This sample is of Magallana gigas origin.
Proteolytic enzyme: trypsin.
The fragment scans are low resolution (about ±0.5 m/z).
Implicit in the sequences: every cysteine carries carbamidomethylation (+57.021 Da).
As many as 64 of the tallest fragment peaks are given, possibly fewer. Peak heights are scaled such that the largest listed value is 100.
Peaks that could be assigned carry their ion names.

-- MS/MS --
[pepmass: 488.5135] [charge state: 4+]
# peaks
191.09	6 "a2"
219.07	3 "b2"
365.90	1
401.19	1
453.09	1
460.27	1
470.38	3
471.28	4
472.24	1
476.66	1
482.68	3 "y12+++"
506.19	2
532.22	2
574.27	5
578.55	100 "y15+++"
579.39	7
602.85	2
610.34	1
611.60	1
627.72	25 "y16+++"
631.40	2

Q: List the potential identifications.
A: AFGDDLKDFLVVVFTHK, probability 99%

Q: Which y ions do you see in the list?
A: y12, y15 and y16.

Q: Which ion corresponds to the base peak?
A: Identity of m/z 578.55: y15+++ - the last 15 residues (GDDLKDFLVVVFTHK), charge 3+.

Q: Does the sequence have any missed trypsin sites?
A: 1 missed, following K7.

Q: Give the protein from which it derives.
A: GTPase IMAP family member 4 (CGI_10008352, K1Q0A8), residues 336 to 352; the same sequence is also encoded elsewhere (other genes: 1).